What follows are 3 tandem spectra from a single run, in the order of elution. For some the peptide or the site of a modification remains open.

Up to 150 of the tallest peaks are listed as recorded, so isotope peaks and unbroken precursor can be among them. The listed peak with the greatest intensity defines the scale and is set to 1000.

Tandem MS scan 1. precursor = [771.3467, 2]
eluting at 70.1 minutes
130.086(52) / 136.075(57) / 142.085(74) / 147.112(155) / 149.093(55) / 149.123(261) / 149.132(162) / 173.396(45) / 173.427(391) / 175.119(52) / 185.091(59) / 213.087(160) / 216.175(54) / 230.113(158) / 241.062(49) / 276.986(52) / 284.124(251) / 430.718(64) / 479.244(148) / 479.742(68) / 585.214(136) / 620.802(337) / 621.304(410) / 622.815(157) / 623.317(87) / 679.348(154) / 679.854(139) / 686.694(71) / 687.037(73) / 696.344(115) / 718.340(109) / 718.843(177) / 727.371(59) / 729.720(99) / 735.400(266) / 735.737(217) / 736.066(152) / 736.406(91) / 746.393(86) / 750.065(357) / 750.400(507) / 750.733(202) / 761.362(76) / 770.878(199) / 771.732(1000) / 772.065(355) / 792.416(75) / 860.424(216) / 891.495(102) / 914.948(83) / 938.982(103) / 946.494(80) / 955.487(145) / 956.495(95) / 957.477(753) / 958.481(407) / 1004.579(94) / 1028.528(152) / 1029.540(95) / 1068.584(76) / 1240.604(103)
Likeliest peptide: DGEPDAPPTNWQSK, probability 90%
Elemental formula: C66H96N18O25
Calculated monoisotopic mass: 1540.6794 Da
Intensity explained: 32%
Order not fixed by the main ion series: D1-E3, P4-D5, P8-S13
Peak assignments:
130.09 y(1)-NH3
147.11 y(1)
284.12 GEP internal
430.72 y(7)++
479.24 y(8)++
479.74 y(8)++ isotope
585.21 b(6)
620.80 y(11)++
621.30 y(11)++ isotope
860.42 y(7)
957.48 y(8)
958.48 y(8) isotope
1028.53 y(9)
1029.54 y(9) isotope
1240.60 y(11)

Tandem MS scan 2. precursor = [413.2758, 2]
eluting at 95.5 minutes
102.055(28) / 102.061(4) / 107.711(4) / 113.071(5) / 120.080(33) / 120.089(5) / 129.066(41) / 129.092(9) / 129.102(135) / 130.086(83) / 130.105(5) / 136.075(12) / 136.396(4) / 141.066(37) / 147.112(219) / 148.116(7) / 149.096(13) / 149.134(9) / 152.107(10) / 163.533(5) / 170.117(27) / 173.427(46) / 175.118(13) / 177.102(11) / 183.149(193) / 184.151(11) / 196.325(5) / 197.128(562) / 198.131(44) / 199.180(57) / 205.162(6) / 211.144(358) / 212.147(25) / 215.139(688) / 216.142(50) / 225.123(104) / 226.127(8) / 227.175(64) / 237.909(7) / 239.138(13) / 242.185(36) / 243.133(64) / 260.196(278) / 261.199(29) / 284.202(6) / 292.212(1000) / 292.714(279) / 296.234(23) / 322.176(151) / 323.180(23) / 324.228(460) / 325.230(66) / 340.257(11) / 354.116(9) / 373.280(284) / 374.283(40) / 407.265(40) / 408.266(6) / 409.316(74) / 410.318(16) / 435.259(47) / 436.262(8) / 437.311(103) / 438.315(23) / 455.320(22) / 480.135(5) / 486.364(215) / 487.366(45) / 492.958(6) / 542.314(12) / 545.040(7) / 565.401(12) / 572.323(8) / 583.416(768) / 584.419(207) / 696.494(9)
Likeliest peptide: ELPLIIK, probability 50%; ELPIIIK, probability 50%
The I/L forms fit the peaks equally well.
Peak assignments (first sequence):
102.06 a(1)
129.10 y(1)-H2O
130.09 y(1)-NH3
130.11 y(1)-H2O isotope
147.11 y(1)
148.12 y(1) isotope
183.15 LP-CO internal
184.15 LP-CO internal isotope
199.18 LI-CO internal
211.14 LP internal
212.15 LP internal isotope
215.14 a(2)
216.14 a(2) isotope
225.12 b(2)-H2O
226.13 b(2)-H2O isotope
227.18 LI internal
242.19 y(2)-H2O
243.13 b(2)
260.20 y(2)
261.20 y(2) isotope
292.21 y(5)++
292.71 y(5)++ isotope
322.18 b(3)-H2O
323.18 b(3)-H2O isotope
324.23 LPL internal
325.23 LPL internal isotope
340.26 LII internal
373.28 y(3)
374.28 y(3) isotope
435.26 b(4)-H2O
436.26 b(4)-H2O isotope
437.31 LPLI internal
438.32 LPLI internal isotope
486.36 y(4)
487.37 y(4) isotope
583.42 y(5)
584.42 y(5) isotope
696.49 y(6)

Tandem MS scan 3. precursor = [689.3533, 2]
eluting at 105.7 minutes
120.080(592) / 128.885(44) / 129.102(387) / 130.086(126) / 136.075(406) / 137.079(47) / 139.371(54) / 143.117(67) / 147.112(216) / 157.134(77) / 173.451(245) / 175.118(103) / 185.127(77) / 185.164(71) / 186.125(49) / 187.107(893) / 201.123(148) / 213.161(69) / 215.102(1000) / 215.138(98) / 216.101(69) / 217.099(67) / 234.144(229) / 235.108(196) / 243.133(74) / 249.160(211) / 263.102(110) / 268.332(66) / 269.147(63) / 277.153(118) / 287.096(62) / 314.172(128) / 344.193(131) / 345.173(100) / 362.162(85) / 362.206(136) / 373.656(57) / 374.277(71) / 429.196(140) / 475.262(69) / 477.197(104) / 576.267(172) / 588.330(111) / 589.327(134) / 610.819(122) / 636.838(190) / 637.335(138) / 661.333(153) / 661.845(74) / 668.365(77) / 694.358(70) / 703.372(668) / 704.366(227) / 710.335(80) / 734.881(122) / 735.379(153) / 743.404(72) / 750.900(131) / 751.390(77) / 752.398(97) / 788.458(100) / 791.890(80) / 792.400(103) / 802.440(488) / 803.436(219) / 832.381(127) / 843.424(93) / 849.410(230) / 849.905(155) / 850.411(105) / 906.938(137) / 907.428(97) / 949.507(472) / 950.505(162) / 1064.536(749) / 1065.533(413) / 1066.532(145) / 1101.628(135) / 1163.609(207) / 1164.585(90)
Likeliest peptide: DVVDFVNNIQSK, probability 99%
Elemental formula: C60H96N16O21
Calculated monoisotopic mass: 1376.6936 Da
Intensity explained: 58%
Order not fixed by the main ion series: D1-V2, N8-I9
Peak assignments:
120.08 imm F
129.10 y(1)-H2O
130.09 y(1)-NH3
147.11 y(1)
187.11 a(2)
215.10 b(2)
234.14 y(2)
235.11 DF-CO internal
263.10 DF internal
314.17 b(3)
344.19 y(3)-H2O
345.17 y(3)-NH3
362.21 y(3)
429.20 b(4)
475.26 y(8)++
576.27 b(5)
589.33 y(5)
703.37 y(6)
802.44 y(7)
803.44 y(7) isotope
949.51 y(8)
950.51 y(8) isotope
1064.54 y(9)
1065.53 y(9) isotope
1066.53 y(9) 2nd isotope
1163.61 y(10)

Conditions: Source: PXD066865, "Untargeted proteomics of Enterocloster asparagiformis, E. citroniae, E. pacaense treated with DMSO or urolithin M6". Recorded for this sample: material: cell lysate; treatment: vehicle (DMSO); time: 4 h. The protease here was trypsin. Spectrometer: Orbitrap Fusion.